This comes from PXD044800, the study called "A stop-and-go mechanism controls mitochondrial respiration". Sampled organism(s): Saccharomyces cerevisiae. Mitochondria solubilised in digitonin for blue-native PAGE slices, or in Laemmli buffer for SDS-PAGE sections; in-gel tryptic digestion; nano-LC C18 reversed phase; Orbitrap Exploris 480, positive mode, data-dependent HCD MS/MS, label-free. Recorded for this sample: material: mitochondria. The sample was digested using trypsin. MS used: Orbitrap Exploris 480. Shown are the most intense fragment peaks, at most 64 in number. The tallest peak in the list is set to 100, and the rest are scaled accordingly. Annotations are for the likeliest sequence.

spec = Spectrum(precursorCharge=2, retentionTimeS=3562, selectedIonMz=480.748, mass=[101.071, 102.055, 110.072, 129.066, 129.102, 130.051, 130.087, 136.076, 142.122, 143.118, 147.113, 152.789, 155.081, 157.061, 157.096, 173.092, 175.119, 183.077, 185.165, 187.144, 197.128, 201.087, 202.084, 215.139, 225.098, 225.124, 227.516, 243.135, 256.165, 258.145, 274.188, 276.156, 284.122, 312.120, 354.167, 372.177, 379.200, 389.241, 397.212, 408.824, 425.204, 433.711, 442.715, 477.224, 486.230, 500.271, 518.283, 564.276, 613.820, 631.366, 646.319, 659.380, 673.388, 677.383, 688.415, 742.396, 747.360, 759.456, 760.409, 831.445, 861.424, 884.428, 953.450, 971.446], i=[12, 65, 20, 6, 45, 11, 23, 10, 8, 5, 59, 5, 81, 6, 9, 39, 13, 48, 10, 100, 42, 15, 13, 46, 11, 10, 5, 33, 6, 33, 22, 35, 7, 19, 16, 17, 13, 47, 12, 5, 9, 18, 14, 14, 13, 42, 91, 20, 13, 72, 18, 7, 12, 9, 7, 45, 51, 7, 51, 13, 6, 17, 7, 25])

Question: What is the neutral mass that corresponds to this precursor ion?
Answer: 959.481 Da = 2 × (m/z − 1.00728).

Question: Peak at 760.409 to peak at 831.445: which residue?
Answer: The step is 71.036; alanine (A) has residue mass 71.037 and matches it.

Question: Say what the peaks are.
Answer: y1 +K (147.11), y2 +E (276.16), y3 +L (389.24), y4 +E (518.28), y5 +I (631.37), y6 +E (760.41), y7 +A (831.45), b2 +EA (201.09), y1-H2O (129.10), y1-NH3 (130.09), y2-H2O (258.15), y4-H2O (500.27), y6-H2O (742.40), b2-H2O (183.08), b3-H2O (312.12), b4-H2O (425.20), a1 (102.06), a2 (173.09), int EI-CO (215.14), int EI-H2O (225.12), int EI (243.14), int EIE-H2O (354.17), int EIE (372.18)

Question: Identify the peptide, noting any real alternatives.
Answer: EAEIELEK (prob. 0.99)

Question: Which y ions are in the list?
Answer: y1, y2, y3, y4, y5, y6 and y7.

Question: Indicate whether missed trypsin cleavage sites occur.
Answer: Zero.

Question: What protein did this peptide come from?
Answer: MIOREX complex component 2 (COQ11, Q05892), residues 181 to 188.